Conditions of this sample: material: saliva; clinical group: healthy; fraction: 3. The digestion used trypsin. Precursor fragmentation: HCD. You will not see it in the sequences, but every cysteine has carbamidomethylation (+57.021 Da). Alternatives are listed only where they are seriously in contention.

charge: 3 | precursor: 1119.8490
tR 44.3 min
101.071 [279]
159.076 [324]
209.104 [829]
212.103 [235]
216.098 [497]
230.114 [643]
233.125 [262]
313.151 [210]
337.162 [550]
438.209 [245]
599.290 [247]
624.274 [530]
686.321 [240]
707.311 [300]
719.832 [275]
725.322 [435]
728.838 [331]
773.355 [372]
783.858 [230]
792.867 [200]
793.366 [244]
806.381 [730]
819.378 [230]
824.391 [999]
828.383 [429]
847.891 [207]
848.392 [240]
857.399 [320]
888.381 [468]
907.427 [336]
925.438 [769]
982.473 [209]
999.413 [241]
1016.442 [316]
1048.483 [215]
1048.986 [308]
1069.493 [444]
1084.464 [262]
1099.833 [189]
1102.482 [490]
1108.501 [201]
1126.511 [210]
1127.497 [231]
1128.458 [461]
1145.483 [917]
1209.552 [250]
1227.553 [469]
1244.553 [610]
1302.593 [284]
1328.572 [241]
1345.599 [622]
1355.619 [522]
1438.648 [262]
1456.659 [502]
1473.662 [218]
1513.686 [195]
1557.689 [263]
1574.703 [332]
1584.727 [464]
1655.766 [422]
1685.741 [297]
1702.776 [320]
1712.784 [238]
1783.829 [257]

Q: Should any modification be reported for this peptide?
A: Yes, specifically citrullination on R33.

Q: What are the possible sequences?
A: {"AHQTGETVTGSGTQTQAGATQTVEQDSSHQTGR[+0.9840]": "95%"}

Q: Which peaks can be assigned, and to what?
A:
b8+	824.391
y10+	1145.483
b2+	209.104
b9+	925.438
b8-H2O+	806.381
int. QT	230.114
y12+	1345.599
y11+	1244.553
b3+	337.162
b6+	624.274
b14+	1355.619
b15+	1456.659
y2-NH3+	216.098
b13+	1227.553
y8+	888.381
b16+	1584.727
y10-NH3+	1128.458
b11+	1069.493
b7+	725.322
b17++	828.383
b17+	1655.766
y7+	773.355
b9-H2O+	907.427
y14+	1574.703
b15++	728.838
y1-NH3+	159.076
y16+	1702.776
y9+	1016.442
b22-NH3++	1048.986
b7-H2O+	707.311
y16-NH3+	1685.741
Imm-Q	101.071
b15-H2O++	719.832
y14-NH3+	1557.689
y2+	233.125
b15-H2O+	1438.648
b19+	1783.829
b13-H2O+	1209.552
y5+	599.290
b4+	438.209
b16++ 13C	793.366
y9-NH3+	999.413
y12-NH3+	1328.572
b18-H2O++ 13C	848.392
y6+	686.321
b18+	1712.784
int. QT-H2O	212.103
b16-H2O++	783.858
b17-H2O++	819.378
y13+	1473.662
b22-H2O++	1048.483
b12+	1126.511
b18-H2O++	847.891
b12-H2O+	1108.501
b16++	792.867

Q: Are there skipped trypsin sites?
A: No missed cleavages.

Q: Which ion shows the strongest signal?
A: m/z 824.391 = b8+; the first 8 residues (AHQTGETV), charge 1+.

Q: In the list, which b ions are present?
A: b2, b3, b4, b6, b7, b8, b9, b11, b12, b13, b14, b15, b16, b17, b18 and b19.

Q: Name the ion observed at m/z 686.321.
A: The ion observed at m/z 686.321 is y6+. It represents the last 6 residues (SHQTGR), charge 1+.